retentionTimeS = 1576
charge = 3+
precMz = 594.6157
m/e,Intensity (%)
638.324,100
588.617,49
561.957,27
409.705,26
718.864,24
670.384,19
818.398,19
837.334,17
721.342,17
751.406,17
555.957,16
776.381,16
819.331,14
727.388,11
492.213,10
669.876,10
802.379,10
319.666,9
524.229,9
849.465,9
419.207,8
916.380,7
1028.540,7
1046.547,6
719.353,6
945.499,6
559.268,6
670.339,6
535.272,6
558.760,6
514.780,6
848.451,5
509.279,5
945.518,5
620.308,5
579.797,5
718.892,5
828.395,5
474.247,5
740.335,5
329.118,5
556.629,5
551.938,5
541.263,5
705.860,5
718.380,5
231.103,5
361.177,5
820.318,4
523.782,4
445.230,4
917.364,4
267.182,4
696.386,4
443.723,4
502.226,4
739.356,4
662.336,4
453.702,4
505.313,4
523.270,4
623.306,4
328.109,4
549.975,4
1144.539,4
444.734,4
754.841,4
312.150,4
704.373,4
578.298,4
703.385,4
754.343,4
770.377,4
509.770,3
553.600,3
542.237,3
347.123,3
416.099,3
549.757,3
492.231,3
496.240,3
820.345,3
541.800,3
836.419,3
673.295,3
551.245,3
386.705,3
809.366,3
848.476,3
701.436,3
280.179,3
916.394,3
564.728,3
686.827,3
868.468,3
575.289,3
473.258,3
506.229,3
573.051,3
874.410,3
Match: ETDPVKS(ph)PPLPEHQK [99%]
Modified residues: phosphorylation on S7
Elemental formula: C75H121N20O28P
Theoretical neutral mass: 1780.8397 Da
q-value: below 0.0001
Precursor neutral mass: 1780.825 Da
Residues the ladder does not order: E1-T2, P4-V5, E12-H13, Q14-K15
What each peak is:
y5+	638.324
parent-H2O+++	588.617
parent-H3PO4+++	561.957
y12++	718.864
y14-NH3++	818.398
b7+	837.334
y6+	751.406
y13++	776.381
b7-H2O+	819.331
y13-H3PO4++	727.388
y12-H3PO4++	669.876
y5++	319.666
b5-H2O+	524.229
b8-H2O+	916.380
b10-H3PO4+	1046.547
b6+	670.339
y7+	848.451
y8+	945.518
y5-H2O+	620.308
y4+	541.263
b7-NH3+	820.318
b10-H3PO4++	523.782
b8-NH3+	917.364
b7-H3PO4+	739.356
b3-H2O+	328.109
b10+	1144.539
b13++ isotope	754.841
b13++	754.343
b5+	542.237
b8-H3PO4+	836.419
b14-H2O++	809.366
y8++	473.258

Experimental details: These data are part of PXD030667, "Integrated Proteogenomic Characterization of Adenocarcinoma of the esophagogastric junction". Source organism: Homo sapiens. The digesting enzyme was trypsin. MS instrument: autoflex.